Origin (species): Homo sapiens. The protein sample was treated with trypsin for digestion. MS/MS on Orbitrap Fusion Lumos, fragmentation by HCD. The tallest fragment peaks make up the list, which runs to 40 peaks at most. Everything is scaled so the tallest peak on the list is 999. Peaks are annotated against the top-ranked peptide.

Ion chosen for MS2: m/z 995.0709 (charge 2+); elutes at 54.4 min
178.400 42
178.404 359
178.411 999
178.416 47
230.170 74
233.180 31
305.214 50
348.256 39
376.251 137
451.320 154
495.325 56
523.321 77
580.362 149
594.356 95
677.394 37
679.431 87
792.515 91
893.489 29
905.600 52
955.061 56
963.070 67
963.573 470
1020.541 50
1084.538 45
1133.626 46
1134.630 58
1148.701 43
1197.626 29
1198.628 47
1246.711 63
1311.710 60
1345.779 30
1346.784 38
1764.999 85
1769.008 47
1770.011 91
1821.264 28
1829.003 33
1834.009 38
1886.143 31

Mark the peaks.
* 451.320 = y1
* 580.362 = y2
* 679.431 = y3
* 792.515 = y4
* 905.600 = y5
* 376.251 = b1
* 523.321 = b2
* 594.356 = b3
* 1084.538 = b7
* 1197.626 = b8
* 677.394 = b4-CH4SO
* 1020.541 = b7-CH4SO
* 1133.626 = b8-CH4SO
* 1246.711 = b9-CH4SO
* 1345.779 = b10-CH4SO
* 348.256 = a1
* 495.325 = a2
* 963.070 = precursor-CH4SO++
* 305.214 = tag ion
* 1134.630 = b8-CH4SO 13C
* 1346.784 = b10-CH4SO 13C

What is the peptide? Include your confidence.
[TMTpro]-AFAM[Oxidation]TNQILVEK[TMTpro] - 99%

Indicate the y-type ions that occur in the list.
y1, y2, y3, y4 and y5.